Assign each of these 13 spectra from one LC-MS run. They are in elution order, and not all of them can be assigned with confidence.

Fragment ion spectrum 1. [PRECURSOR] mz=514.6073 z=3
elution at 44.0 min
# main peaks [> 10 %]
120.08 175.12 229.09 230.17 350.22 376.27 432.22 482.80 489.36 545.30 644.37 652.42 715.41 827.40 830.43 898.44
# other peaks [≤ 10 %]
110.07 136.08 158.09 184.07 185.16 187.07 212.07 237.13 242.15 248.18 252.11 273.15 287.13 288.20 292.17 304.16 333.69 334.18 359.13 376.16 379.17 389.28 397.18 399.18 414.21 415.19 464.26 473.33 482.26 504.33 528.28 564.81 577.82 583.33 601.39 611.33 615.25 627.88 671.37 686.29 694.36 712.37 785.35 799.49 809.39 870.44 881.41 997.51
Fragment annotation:
110.07 → imm H
120.08 → imm F
158.09 → y1-NH3
175.12 → y1
185.16 → a2
187.07 → internal-DA
237.13 → internal-VH
242.15 → internal-IQ
252.11 → internal-HN
273.15 → y4^2
287.13 → y2-NH3
304.16 → y2
350.22 → b3
399.18 → internal-HNF
414.21 → b7^2
415.19 → y3-NH3
432.22 → y3
464.26 → b4
528.28 → y4-NH3
545.30 → y4
583.33 → a5
611.33 → b5
644.37 → y5
694.36 → b6-H2O
712.37 → b6
715.41 → y6
809.39 → b7-H2O
827.40 → b7
830.43 → y7
870.44 → a8
881.41 → b8-NH3
898.44 → b8
997.51 → b9
Assignment: LVHNFTDAVIQER 99%
Modifications: none; Organism: Felis catus; Order taken from the database: L1-H3

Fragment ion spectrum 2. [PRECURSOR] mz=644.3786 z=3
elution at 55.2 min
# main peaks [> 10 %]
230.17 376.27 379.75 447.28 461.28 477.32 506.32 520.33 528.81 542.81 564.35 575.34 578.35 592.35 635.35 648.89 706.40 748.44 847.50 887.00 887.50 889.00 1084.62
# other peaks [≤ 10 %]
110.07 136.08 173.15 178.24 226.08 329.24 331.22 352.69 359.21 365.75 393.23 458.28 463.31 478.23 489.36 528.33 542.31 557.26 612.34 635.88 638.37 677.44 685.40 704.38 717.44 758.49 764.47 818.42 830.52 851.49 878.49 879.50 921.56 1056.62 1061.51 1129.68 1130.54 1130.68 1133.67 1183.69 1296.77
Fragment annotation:
136.08 → imm Y
230.17 → tag ion
376.27 → y1
379.75 → b3^2
461.28 → b4^2
463.31 → y2
520.33 → y3
542.81 → b5^2
592.35 → b6^2
635.35 → y4
638.37 → parent-H2O^3
648.89 → b7^2
706.40 → b8^2
748.44 → y5
758.49 → b3
847.50 → y6
921.56 → b4
1056.62 → a5
1084.62 → b5
1183.69 → b6
1296.77 → b7
Assignment: [TMT6plex]-K[TMT6plex]GNYYVIN[Deamidated]GSK[TMT6plex] 99%
Modifications: a TMT 6/10/11-plex tag on the N-terminus, a TMT 6/10/11-plex tag on K1, deamidation on N8 and a TMT 6/10/11-plex tag on K11; Organism: Felis catus; Order taken from the database: K1-N3

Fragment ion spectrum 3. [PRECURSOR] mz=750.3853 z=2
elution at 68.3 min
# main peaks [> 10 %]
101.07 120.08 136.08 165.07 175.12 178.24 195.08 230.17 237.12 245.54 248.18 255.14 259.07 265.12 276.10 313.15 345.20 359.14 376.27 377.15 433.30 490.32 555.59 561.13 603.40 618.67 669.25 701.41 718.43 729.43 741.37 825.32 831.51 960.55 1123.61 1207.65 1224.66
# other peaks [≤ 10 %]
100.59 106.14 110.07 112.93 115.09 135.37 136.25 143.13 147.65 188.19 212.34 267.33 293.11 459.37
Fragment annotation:
101.07 → imm Q
136.08 → imm Y
230.17 → tag ion
237.12 → internal-TY-CO
259.07 → b2-NH3
265.12 → internal-TY
276.10 → b2
293.11 → internal-YE
313.15 → b3-CH4SO
359.14 → b3-H2O
376.27 → y1
377.15 → b3
490.32 → y2
603.40 → y3
669.25 → b5
701.41 → y4-NH3
718.43 → y4
741.37 → parent-H2O^2
831.51 → y5
960.55 → y6
1123.61 → y7
1207.65 → y8-NH3
1224.66 → y8
Assignment: M[Oxidation]QTYEIDLNK[TMT6plex] 99%
Modifications: oxidation on M1 and a TMT 6/10/11-plex tag on K10; Organism: Felis catus; Order taken from the database: M1-Q2

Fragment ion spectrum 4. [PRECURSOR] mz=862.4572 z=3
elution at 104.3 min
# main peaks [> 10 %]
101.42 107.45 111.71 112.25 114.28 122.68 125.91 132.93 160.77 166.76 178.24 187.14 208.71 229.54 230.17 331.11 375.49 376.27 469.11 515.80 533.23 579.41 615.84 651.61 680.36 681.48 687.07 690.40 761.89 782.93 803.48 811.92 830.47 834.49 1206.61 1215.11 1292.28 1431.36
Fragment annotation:
230.17 → tag ion
376.27 → y1
515.80 → b5^2
615.84 → b7^2
680.36 → b8^2
690.40 → y4
761.89 → b9^2
803.48 → y5
Assignment: [TMT6plex]-VDK[TMT6plex]NDEAEYVC[Carbamidomethyl]IAENK[TMT6plex] at M+1 90%
Modifications: a TMT 6/10/11-plex tag on the N-terminus, a TMT 6/10/11-plex tag on K3, carbamidomethylation on C11 and a TMT 6/10/11-plex tag on K16; Order taken from the database: V1-D5, E6-A7, V10-C11, A13-N15

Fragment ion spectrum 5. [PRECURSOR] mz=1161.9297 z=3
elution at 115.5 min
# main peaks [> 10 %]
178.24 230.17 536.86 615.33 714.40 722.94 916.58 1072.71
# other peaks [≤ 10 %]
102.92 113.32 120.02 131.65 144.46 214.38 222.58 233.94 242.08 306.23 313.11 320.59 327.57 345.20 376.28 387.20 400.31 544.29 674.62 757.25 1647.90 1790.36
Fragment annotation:
230.17 → tag ion
345.20 → b1
376.28 → y1
536.86 → y5^2
544.29 → b3
615.33 → b4
714.40 → b5
722.94 → y9^2
1072.71 → y5
Assignment: [TMT6plex]-DAQAVNSNYLSDTAEDDSLGDPK[TMT6plex]LEK[TMT6plex] at M+1 90%
Modifications: a TMT 6/10/11-plex tag on the N-terminus, a TMT 6/10/11-plex tag on K23 and a TMT 6/10/11-plex tag on K26; Organism: Felis catus; Order taken from the database: A2-Q3, N6-D17, S18-D21, P22-E25

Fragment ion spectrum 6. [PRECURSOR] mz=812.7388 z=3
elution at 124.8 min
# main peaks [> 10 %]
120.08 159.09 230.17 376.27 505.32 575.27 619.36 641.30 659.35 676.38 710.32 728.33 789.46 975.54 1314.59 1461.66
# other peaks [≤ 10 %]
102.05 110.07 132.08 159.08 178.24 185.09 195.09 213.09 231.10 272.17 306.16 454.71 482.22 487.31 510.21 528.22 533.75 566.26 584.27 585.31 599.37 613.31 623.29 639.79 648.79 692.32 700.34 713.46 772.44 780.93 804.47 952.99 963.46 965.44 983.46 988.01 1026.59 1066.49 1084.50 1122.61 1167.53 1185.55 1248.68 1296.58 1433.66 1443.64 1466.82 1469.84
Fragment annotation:
102.05 → a1
110.07 → imm H
120.08 → imm F
159.09 → imm W
185.09 → internal-SP
195.09 → internal-GH
213.09 → internal-TE-H2O
230.17 → tag ion
231.10 → internal-TE
376.27 → y1
454.71 → b9-H2O^2
487.31 → y2-H2O
505.32 → y2
510.21 → b5-H2O
528.22 → b5
533.75 → b11-H2O^2
584.27 → b12-H2O^2
613.31 → a6
619.36 → y3
623.29 → b6-H2O
641.30 → b6
648.79 → b13-H2O^2
659.35 → y4-NH3
676.38 → y4
700.34 → a7
710.32 → b7-H2O
728.33 → b7
772.44 → y5-NH3
789.46 → y5
965.44 → b10-H2O
975.54 → y6
983.46 → b10
1066.49 → b11-H2O
1084.50 → b11
1122.61 → y7
1167.53 → b12-H2O
1185.55 → b12
1296.58 → b13-H2O
1314.59 → b13
1433.66 → a14
1443.64 → b14-H2O
1461.66 → b14
Assignment: EGFGHLSPTGTTEFWLGNEK[TMT6plex] 99%
Modifications: a TMT 6/10/11-plex tag on K20; Organism: Felis catus; Order taken from the database: E1-H5, P8-G10

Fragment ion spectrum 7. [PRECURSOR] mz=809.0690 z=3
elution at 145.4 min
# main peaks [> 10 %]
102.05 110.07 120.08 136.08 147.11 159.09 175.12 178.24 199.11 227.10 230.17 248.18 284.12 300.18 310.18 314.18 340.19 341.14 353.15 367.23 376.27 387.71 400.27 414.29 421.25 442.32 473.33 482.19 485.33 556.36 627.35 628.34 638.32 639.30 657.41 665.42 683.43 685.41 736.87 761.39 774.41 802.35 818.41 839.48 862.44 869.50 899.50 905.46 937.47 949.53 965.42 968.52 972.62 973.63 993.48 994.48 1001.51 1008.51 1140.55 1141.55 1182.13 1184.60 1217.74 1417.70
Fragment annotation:
102.05 → imm E
120.08 → imm F
175.12 → y1
230.17 → tag ion
284.12 → internal-EPG
341.14 → internal-NEP
421.25 → y3
442.32 → b2
556.36 → b3
657.41 → a4
685.41 → b4
761.39 → y6
839.48 → b6
862.44 → y7
968.52 → b7
993.48 → y8
994.48 → y8 13C
1140.55 → y9
1141.55 → y9 13C
1184.60 → b9
Assignment: [TMT6plex]-VINEPGESEVFMTPQDFVR at M+2 90%
Modifications: a TMT 6/10/11-plex tag on the N-terminus; Organism: Felis catus; Order taken from the database: V1-I2, P5-G6, S8-E9, P14-D16, F17-V18

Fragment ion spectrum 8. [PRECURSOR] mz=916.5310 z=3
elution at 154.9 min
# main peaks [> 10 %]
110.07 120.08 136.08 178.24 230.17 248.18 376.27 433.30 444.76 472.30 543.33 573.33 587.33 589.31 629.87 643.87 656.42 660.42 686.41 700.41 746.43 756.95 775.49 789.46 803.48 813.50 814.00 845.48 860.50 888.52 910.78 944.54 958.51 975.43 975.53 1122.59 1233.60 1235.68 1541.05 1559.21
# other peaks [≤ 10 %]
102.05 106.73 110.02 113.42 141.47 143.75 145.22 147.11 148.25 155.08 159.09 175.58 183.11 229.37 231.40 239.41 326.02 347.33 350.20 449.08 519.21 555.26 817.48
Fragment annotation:
102.05 → imm E
120.08 → imm F
230.17 → tag ion
376.27 → y1
433.30 → y2
444.76 → b4^2
587.33 → b7^2
643.87 → b8^2
660.42 → y4
700.41 → b9^2
756.95 → b10^2
789.46 → y5
813.50 → b11^2
814.00 → b11^2 13C
860.50 → y6
888.52 → b4
944.54 → b13^2
958.51 → y7-NH3
975.53 → y7
1122.59 → y8
1235.68 → y9
Assignment: [TMT6plex]-GEK[TMT6plex]N[Deamidated]GVEILLLFDAENLGK[TMT6plex] 98%
Modifications: a TMT 6/10/11-plex tag on the N-terminus, a TMT 6/10/11-plex tag on K3, deamidation on N4 and a TMT 6/10/11-plex tag on K19; Organism: Felis catus; Order taken from the database: G1-N4, G5-E7, N16-L17

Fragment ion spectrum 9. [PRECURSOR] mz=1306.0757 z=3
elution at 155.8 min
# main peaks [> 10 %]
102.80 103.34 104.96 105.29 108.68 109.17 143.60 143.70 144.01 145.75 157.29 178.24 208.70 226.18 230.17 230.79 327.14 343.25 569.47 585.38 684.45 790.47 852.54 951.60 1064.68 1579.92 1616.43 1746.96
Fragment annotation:
230.17 → tag ion
343.25 → b1
585.38 → b3
684.45 → b4
790.47 → y13^2
852.54 → b6
951.60 → b7
1064.68 → b8
1579.92 → y13
Assignment: [TMT6plex]-LLEVPAVLTEQ[Deamidated]YPEGLGPTVPELGAEGLRPLAK[TMT6plex] 35%; alternatively [TMT6plex]-LLEVPAVLTEQYPEGLGPTVPELGAEGLRPLAK[TMT6plex] at M+1 25%

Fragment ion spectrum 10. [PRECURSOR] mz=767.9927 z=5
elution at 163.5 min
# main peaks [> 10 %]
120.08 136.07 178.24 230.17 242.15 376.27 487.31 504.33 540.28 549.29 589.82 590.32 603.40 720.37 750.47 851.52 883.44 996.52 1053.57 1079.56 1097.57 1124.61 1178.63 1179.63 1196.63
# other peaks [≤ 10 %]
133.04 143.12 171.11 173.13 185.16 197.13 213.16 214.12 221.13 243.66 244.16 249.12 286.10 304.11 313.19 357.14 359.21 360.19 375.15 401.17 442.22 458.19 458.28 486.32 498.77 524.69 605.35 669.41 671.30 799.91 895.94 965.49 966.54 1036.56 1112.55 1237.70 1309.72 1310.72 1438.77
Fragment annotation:
120.08 → imm F
133.04 → imm C(cam)
136.07 → imm Y
143.12 → internal-AV-CO
171.11 → internal-AV
185.16 → internal-VL-CO
213.16 → internal-VL
214.12 → internal-AAA
221.13 → internal-TF-CO
230.17 → tag ion
242.15 → internal-LQ
244.16 → y2-NH3^2
249.12 → internal-TF
286.10 → internal-TSD-H2O
304.11 → internal-TSD
313.19 → internal-AAAV
359.21 → b1
375.15 → internal-ASDT
376.27 → y1
401.17 → internal-PTSD
458.19 → internal-PTSDG
458.28 → b2
486.32 → y2-H2O
487.31 → y2-NH3
504.33 → y2
603.40 → y3
605.35 → b3
720.37 → b4
750.47 → y4
851.52 → y5
883.44 → b5
966.54 → y6
996.52 → b6
1053.57 → y7
1079.56 → b7-H2O
1097.57 → b7
1124.61 → y8
1178.63 → b8-H2O
1179.63 → b8-H2O 13C
1196.63 → b8
1237.70 → y9
1309.72 → b9
1310.72 → b9 13C
Assignment: [TMT6plex]-EVFDYLTVLQC[Carbamidomethyl]C[Carbamidomethyl]PTSDGAAAAVLASDTFVQK[TMT6plex] at M+1 95%
Modifications: a TMT 6/10/11-plex tag on the N-terminus, carbamidomethylation on C11, carbamidomethylation on C12 and a TMT 6/10/11-plex tag on K31; Organism: Felis catus; Order taken from the database: Q10-V22

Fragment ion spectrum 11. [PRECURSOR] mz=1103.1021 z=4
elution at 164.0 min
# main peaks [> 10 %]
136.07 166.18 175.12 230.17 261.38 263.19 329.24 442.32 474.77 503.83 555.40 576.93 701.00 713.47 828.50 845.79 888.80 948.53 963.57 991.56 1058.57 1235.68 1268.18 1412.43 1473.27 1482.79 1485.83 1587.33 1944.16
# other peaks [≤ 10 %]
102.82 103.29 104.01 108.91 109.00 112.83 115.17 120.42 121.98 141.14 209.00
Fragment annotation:
136.07 → imm Y
175.12 → y1
230.17 → tag ion
329.24 → b1
442.32 → b2
474.77 → y6^2
555.40 → b3
713.47 → b5
828.50 → b6
845.79 → y18^3
888.80 → y19^3
948.53 → y6
963.57 → a7
991.56 → b7
1058.57 → y24^3
1235.68 → b9
1268.18 → y18^2
1473.27 → y22-H2O^2
1587.33 → y24^2
Assignment: [TMT6plex]-VILGTDYPFPLGELEPGK[TMT6plex]LIESIEEFDAETK[TMT6plex]DR at M+1 90%
Modifications: a TMT 6/10/11-plex tag on the N-terminus, a TMT 6/10/11-plex tag on K18 and a TMT 6/10/11-plex tag on K31; Organism: Felis catus; Order taken from the database: G4-T5, P8-F9, P10-L14, P16-D27, A28-D32

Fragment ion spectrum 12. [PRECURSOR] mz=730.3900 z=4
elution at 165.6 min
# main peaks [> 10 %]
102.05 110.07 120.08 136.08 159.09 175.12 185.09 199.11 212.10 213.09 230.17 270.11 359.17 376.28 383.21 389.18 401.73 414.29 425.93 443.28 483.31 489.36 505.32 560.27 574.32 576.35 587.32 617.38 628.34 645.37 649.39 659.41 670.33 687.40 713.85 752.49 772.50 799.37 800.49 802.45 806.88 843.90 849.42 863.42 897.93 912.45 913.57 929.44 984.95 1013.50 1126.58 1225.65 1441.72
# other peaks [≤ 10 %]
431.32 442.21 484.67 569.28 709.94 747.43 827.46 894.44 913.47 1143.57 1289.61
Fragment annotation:
102.05 → imm E
110.07 → imm H
120.08 → imm F
175.12 → y1
185.09 → internal-PD-CO
213.09 → internal-PD
230.17 → tag ion
270.11 → internal-GPD
383.21 → y3
414.29 → b2
569.28 → y5
574.32 → b3
659.41 → a4
670.33 → y6
687.40 → b4
772.50 → a5
799.37 → y7
800.49 → b5
894.44 → y8-H2O
912.45 → y8
913.57 → b6
1013.50 → y9
1126.58 → y10
1225.65 → y11
1441.72 → y13
Assignment: [TMT6plex]-ALC[Carbamidomethyl]LLLGPDFFTDVITIETADHAR at M+1 99%
Modifications: a TMT 6/10/11-plex tag on the N-terminus and carbamidomethylation on C3; Order taken from the database: A1-L2, G7-F11, T12-D13, A20-D21, H22-A23

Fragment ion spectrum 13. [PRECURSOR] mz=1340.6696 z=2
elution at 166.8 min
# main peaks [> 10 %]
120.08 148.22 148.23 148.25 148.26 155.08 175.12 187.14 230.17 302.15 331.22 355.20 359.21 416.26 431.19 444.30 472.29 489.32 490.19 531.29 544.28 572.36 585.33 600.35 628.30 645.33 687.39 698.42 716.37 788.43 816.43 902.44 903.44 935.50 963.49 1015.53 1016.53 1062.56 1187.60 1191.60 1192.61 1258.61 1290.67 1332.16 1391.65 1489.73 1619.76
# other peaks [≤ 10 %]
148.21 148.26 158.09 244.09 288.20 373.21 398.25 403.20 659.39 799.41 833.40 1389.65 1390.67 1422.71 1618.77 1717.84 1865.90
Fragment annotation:
120.08 → imm F
158.09 → y1-NH3
175.12 → y1
230.17 → tag ion
244.09 → internal-NE
288.20 → y2
331.22 → a1
359.21 → b1
398.25 → y3-H2O
416.26 → y3
444.30 → a2
472.29 → b2
531.29 → y4
572.36 → a3
600.35 → b3
628.30 → y5-NH3
645.33 → y5
659.39 → a4
687.39 → b4
716.37 → y6
788.43 → a5
816.43 → b5
902.44 → y7
903.44 → y7 13C
935.50 → a6
963.49 → b6
1015.53 → y8
1016.53 → y8 13C
1062.56 → b7
1191.60 → b8
1192.61 → b8 13C
1258.61 → y10
1290.67 → b9
1389.65 → y11
Assignment: [TMT6plex]-ELQSEFVEVMNEIWANDQIR at M+1 99%
Modifications: a TMT 6/10/11-plex tag on the N-terminus; Organism: Felis catus; Order taken from the database: N11-E12

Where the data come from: The material is from Felis catus. The sample: material: kidney cortex. Proteolysis was carried out with trypsin. The experiment used Orbitrap Fusion Lumos as its mass spectrometer.